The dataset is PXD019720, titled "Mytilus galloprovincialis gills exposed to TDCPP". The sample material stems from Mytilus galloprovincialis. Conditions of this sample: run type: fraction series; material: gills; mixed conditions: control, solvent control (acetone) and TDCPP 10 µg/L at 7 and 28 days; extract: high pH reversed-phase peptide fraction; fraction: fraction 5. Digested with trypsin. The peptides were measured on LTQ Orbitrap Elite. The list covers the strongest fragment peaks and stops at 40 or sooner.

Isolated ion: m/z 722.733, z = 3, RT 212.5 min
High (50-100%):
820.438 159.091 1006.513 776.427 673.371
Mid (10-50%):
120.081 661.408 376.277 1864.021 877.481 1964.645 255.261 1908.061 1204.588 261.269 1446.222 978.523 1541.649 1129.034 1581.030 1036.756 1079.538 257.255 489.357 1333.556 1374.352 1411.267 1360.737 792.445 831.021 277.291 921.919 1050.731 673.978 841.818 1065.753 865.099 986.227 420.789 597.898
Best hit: (+229.16)-DVQTFWLGITDGDLK(+229.16)
P(correct): 0.99
Calculated monoisotopic mass: 2165.1774 Da | Matched intensity: 45% | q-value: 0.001 | Protein match: C-type lectin domain-containing protein (MGAL_10B070121, A0A8B6HL76) | Location: 103-117 | Taxon: Mytilus galloprovincialis | Precursor neutral mass: 2165.177 Da | Order not fixed by the main ion series: D1-T4, L7-I9, G12-D13
Interpreted peaks:
- imm. F, 120.081
- imm. W, 159.091
- y1, 376.277
- y2, 489.357
- y4, 661.408
- b4, 673.371
- y5, 776.427
- a5, 792.445
- b5, 820.438
- y6, 877.481
- a6, 978.523
- b6, 1006.513